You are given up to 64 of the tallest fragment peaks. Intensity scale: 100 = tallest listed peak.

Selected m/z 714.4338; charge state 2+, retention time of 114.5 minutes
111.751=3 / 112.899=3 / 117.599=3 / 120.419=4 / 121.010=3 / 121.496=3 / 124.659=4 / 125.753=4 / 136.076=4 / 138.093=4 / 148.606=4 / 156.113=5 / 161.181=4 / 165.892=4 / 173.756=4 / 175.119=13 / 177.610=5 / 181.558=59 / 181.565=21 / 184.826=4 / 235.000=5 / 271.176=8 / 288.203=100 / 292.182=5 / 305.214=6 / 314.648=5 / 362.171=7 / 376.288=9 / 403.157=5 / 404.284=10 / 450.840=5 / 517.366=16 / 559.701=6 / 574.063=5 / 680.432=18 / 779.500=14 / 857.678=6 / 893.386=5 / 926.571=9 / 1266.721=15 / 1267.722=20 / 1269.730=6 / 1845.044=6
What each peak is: 175.12 is y1; 288.20 is y2; 404.28 is b1; 517.37 is b2; 680.43 is b3; 779.50 is b4; 926.57 is b5; 271.18 is y2-NH3; 376.29 is a1; 362.17 is int FVD; 136.08 is immonium Y; 305.21 is whole tag
Putative IDs:
1. (tmtpro)-VLYVFVDIR | almost certain, 99%
Calculated monoisotopic mass: 1426.8509 Da
Precursor mass error: +1.5 ppm
Bonds covered: 7 of 8
Measured neutral mass: 1426.853 Da
Order not shown by the fragments: V6-D7

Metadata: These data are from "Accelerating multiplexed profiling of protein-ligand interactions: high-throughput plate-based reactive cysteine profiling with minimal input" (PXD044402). The sample derives from Homo sapiens. Conditions of this sample: strain: HEK293T; material: cell lysate; extract: DBIA-labelled cysteine peptides, streptavidin enrichment. For digestion, trypsin was used. Note that the data were acquired on Orbitrap Eclipse with HCD fragmentation.